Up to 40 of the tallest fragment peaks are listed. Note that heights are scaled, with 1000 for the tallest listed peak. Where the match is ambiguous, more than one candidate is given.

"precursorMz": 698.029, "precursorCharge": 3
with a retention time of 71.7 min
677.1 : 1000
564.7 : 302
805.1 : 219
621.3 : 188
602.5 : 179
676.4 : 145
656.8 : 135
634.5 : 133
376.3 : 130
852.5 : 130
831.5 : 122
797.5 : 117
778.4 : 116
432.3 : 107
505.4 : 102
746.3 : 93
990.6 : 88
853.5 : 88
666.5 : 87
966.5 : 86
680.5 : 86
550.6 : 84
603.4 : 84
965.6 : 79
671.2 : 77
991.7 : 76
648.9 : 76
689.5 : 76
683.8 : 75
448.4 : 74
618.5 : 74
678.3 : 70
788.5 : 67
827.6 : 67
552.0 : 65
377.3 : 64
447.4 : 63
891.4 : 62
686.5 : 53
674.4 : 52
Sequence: [TMT6plex]-TSAIPQYHLAM[Oxidation]SDGSIR, high, 99%
Modifications: a TMT 6/10/11-plex tag on the N-terminus and oxidation on M11
Chemical formula: C87[13C]4H147N24[15N]O29S
Monoisotopic mass: 2091.0622 Da
Intensity explained: 35%
Bond coverage: 8 of 16
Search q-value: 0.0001
Species: Homo sapiens
Measured neutral mass: 2091.065 Da
Order not fixed by the main ion series: T1-I4, P5-Q6, S12-D13, G14-R17
Peak assignments: {"b8^2": 564.7, "b9^2": 621.3, "b4": 602.5, "b10^2": 656.8, "y6": 634.5, "y8": 852.5, "y4": 432.3, "y13^2": 746.3, "b7": 990.6, "y8+i": 853.5, "b4+i": 603.4, "y9": 965.6, "b6": 827.6, "y10^2": 552.0}

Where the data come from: organism=Homo sapiens. Conditions of this sample: run type: fraction series; strain: Jurkat; material: cells; health: T-cell acute lymphoblastic leukemia cell line; time: 4 hours; tmt channels: vehicle (DMSO) x3, ALV1 1 µM, ALV2 1 µM; fraction: 19. The peptides come from proteins digested with trypsin. The fragmentation method was CID, and the measurements were made on Orbitrap Fusion Lumos. MS2 resolution: low (0.5 m/z tolerance).